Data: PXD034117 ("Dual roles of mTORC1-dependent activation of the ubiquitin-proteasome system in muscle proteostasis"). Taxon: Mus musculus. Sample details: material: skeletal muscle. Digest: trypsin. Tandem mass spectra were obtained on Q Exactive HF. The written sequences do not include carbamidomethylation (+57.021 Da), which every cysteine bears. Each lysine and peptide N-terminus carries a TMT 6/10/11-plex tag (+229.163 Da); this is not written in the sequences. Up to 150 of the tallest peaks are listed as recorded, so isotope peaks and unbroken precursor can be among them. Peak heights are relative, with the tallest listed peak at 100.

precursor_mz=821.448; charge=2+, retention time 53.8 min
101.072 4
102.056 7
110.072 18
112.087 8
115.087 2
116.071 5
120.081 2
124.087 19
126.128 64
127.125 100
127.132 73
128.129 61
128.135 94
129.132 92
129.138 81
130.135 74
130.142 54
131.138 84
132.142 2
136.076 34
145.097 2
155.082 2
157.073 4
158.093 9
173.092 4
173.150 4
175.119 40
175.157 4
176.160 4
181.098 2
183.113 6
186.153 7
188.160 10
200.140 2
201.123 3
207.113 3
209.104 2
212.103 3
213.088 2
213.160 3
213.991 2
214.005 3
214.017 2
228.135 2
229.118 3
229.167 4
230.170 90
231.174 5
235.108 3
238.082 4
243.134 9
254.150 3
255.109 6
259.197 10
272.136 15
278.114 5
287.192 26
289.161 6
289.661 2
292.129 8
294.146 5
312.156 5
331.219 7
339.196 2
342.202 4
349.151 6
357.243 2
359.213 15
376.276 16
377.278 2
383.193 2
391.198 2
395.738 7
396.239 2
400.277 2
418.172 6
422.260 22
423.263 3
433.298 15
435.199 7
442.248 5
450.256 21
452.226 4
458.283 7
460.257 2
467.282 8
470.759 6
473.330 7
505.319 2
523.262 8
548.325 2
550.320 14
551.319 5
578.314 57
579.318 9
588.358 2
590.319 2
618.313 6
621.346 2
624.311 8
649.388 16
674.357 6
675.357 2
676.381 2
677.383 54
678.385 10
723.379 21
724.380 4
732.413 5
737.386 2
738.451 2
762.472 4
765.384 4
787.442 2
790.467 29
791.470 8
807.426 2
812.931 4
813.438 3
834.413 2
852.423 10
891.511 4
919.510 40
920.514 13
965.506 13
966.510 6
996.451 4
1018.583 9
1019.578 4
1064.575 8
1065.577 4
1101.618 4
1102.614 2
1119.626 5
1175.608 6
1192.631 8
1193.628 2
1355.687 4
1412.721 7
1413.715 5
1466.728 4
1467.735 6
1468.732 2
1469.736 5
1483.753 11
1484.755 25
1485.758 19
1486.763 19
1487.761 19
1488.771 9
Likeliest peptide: GYQVIEVTAYNR
Estimated confidence: 99%
PTMs: only the fixed ones | Chemical formula: C71[13C]4H117N18[15N]O22 | Calculated mass: 1640.8725 Da | Matched intensity: 79% | Bond coverage: 11 of 11 | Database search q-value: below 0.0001 | Protein: Alpha-sarcoglycan (Sgca, P82350) | Location: 99-110 | Neutral mass: 1640.881 Da
Marked peaks:
* 127.125 = reporter
* 128.135 = reporter
* 129.132 = reporter
* 230.170 = cleaved tag
* 131.138 = reporter
* 129.138 = reporter
* 130.135 = reporter
* 127.132 = reporter
* 126.128 = reporter
* 128.129 = reporter
* 578.314 = b_3
* 130.142 = reporter
* 677.383 = b_4
* 175.119 = y_1
* 919.510 = b_6
* 136.076 = Imm-Y
* 790.467 = b_5
* 287.192 = b_1
* 422.260 = a_2
* 450.256 = b_2
* 723.379 = y_6
* 649.388 = a_4
* 272.136 = y_2-NH3
* 550.320 = a_3
* 965.506 = y_8
* 920.514 = b_6 M+1
* 852.423 = y_7
* 678.385 = b_4 M+1
* 259.197 = a_1
* 1018.583 = b_7
* 158.093 = y_1-NH3
* 243.134 = int(IE)
* 579.318 = b_3 M+1
* 791.470 = b_5 M+1
* 112.087 = Imm-R-NH3
* 1064.575 = y_9
* 1192.631 = y_10
* 624.311 = y_5
* 523.262 = y_4
* 292.129 = int(YQ)
* 435.199 = y_3-NH3
* 102.056 = Imm-E
* 289.161 = y_2
* 966.510 = y_8 M+1
* 349.151 = int(AYN)
* 183.113 = int(VT-H2O)
* 1175.608 = y_10-NH3
* 231.174 = cleaved tag M+1
* 278.114 = int(YN)
* 1119.626 = b_8
* 551.319 = a_3 M+1
* 891.511 = a_6
* 342.202 = int(VIE)
* 724.380 = y_6 M+1
* 1019.578 = b_7 M+1
* 1065.577 = y_9 M+1
* 101.072 = Imm-Q
* 1101.618 = b_8-H2O
* 762.472 = a_5
* 812.931 = prec-NH3(2+)
* 452.226 = y_3
* 173.092 = int(TA)
* 1355.687 = y_11
* 235.108 = int(AY)
* 213.160 = int(VI)
* 229.118 = int(EV)
* 423.263 = a_2 M+1
* 207.113 = int(AY-CO)
* 813.438 = prec-NH3(2+) M+1
* 201.123 = int(VT)
* 391.198 = int(YQV)
* 155.082 = int(TA-H2O)
* 228.135 = int(QV)
* 200.140 = int(QV-CO)
* 834.413 = y_7-H2O
* 132.142 = reporter M+1
* 145.097 = int(TA-CO)
* 1102.614 = b_8-H2O M+1
* 1193.628 = y_10 M+1